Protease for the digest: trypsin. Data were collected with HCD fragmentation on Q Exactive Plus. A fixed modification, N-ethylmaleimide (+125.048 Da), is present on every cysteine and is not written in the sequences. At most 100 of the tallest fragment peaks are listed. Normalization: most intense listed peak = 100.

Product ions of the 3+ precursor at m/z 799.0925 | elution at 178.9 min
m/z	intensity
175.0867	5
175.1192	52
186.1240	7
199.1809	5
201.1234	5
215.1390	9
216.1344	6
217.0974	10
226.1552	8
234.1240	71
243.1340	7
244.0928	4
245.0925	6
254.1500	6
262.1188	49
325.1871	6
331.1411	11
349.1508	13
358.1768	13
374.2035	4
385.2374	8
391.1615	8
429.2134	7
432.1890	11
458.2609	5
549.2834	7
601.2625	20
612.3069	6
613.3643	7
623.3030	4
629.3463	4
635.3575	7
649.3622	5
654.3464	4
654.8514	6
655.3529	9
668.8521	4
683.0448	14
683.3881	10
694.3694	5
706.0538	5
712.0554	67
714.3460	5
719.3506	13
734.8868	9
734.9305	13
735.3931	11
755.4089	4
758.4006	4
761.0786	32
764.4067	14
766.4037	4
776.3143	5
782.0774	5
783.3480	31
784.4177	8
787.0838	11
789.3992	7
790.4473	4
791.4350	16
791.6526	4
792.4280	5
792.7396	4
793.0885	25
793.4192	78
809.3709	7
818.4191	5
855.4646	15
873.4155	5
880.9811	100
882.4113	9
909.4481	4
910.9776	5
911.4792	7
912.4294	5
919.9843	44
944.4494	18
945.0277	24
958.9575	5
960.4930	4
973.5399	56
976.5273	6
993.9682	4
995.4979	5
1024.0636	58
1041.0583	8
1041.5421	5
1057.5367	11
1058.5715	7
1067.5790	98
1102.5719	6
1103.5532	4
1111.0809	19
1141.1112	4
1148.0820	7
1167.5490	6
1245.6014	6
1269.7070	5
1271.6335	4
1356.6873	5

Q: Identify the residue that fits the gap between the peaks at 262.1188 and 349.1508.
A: Gap of 87.0320 observed, consistent with residue mass 87.0320 for serine (S).

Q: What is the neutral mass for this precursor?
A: Take the m/z, subtract 1.00728, multiply what remains by 3, and you get 2394.256 Da.

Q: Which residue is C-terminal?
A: That is arginine (R).

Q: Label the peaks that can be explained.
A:
mz,ion
175.1192,y1
186.1240,int(GK)
215.1390,int(TL)
234.1240,a2
243.1340,int(LE)
245.0925,b2-17
262.1188,b2
331.1411,b3-18
349.1508,b3
374.2035,int(STGK)
385.2374,y6^2
432.1890,b4-18
613.3643,y5
683.0448,y18^3
712.0554,y19^3
734.9305,y13^2
761.0786,y20^3
790.4473,y14-18^2
793.0885,prec-18^3
793.4192,prec-17^3
880.9811,y15^2
945.0277,y16^2
973.5399,y17^2
1024.0636,y18^2
1058.5715,y19-18^2
1067.5790,y19^2
1102.5719,b20-17^2
1111.0809,b20^2
1141.1112,y20^2

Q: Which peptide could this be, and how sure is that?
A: NFSTGKYETLTAALERPLLDR, near certain